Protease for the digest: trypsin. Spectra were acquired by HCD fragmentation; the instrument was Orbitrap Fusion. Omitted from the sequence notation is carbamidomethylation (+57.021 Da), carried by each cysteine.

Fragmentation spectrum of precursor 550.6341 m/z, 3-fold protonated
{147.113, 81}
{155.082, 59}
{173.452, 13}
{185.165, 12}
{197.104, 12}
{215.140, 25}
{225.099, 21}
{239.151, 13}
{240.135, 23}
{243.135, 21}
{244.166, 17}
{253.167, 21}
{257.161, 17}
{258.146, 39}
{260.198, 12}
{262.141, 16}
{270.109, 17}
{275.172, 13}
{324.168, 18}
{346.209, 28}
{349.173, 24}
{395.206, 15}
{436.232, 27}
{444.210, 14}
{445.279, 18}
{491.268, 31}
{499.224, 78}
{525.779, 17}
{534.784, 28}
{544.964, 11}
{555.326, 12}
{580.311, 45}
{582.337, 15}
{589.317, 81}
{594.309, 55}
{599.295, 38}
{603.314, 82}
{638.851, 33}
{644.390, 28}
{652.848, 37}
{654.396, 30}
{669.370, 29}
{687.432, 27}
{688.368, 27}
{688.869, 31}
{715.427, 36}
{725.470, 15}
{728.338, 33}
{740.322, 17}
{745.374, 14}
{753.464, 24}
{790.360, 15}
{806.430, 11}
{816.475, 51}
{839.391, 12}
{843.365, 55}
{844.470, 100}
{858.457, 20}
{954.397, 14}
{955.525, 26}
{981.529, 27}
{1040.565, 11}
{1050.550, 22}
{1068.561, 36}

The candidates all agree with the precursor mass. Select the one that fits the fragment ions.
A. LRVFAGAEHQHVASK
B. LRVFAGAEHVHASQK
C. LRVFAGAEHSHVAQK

The answer is C. A count of matched b and y ions gives 8 for A, 10 for B and 17 for C.

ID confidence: 99%
Peak assignments:
147.113 y1
197.104 int(HS-CO)
225.099 int(HS)
253.167 b2-NH3
257.161 y2-H2O
258.146 y2-NH3
275.172 y2
324.168 int(SHV)
346.209 y3
395.206 y7-NH3^2+
436.232 int(HVAQ)
445.279 y4
491.268 b9^2+
525.779 b10-H2O^2+
534.784 b10^2+
544.964 prec-NH3^3+
582.337 y5
594.309 b11-H2O^2+
603.314 b11^2+
644.390 b6
652.848 b12^2+
669.370 y6
687.432 a7
688.368 b13^2+
688.869 b13^2+ isotope
715.427 b7
806.430 y7
816.475 a8
844.470 b8
981.529 b9
1040.565 a10
1050.550 b10-H2O
1068.561 b10